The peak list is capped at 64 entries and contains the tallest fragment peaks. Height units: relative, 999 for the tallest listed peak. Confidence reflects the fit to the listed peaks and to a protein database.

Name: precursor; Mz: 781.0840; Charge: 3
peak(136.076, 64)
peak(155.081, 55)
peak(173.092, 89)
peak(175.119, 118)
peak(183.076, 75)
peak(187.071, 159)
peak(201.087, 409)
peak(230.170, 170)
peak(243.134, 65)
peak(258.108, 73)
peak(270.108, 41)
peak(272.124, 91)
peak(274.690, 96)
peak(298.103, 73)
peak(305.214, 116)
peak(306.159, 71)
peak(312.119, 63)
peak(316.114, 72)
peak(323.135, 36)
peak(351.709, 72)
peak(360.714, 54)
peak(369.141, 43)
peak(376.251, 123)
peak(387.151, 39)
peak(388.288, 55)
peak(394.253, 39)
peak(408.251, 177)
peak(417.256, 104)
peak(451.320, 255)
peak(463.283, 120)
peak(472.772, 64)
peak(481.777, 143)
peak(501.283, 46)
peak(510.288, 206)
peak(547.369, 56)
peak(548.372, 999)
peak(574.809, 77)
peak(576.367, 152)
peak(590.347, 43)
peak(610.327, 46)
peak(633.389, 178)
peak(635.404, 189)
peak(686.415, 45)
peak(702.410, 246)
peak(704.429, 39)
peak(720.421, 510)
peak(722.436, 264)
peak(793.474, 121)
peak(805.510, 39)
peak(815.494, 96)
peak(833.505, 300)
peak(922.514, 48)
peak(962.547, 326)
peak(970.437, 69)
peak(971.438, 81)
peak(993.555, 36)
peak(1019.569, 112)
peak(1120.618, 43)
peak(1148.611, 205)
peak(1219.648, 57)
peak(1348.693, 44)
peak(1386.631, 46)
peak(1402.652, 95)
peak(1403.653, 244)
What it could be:
1) (+304.21)-ASLGSLEGEAEAEASSPK(+304.21), probability 99%
Formula: C87[13C]14H167N21[15N]4O37
Error: -0.2 ppm
Explained intensity: 71%
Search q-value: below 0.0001
Protein: Neuroblast differentiation-associated protein AHNAK (AHNAK, Q09666)
Protein positions: 5748-5765
Species: Homo sapiens
Order taken from the database: none
Peak identities: {"173.092": "EA-CO internal", "183.076": "EA-H2O internal", "187.071": "EG internal", "201.087": "EA internal", "243.134": "LE internal", "258.108": "GEA internal", "272.124": "AEA internal", "274.690": "y2(2+)", "298.103": "EGE-H2O internal", "305.214": "cleaved tag", "316.114": "EGE internal", "376.251": "b1", "387.151": "EGEA internal", "451.320": "y1", "463.283": "b2", "548.372": "y2", "576.367": "b3", "633.389": "b4", "635.404": "y3", "702.410": "b5-H2O", "704.429": "y4-H2O", "720.421": "b5", "722.436": "y4", "793.474": "y5", "805.510": "a6", "815.494": "b6-H2O", "833.505": "b6", "922.514": "y6", "962.547": "b7", "993.555": "y7", "1019.569": "b8", "1120.618": "a9", "1148.611": "b9", "1219.648": "b10", "1348.693": "b11"}

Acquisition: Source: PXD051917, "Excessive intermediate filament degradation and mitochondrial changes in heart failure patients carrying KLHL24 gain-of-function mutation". Sample species: Homo sapiens. Protease for the digest: trypsin. Run on Orbitrap Exploris 480, fragmented with HCD.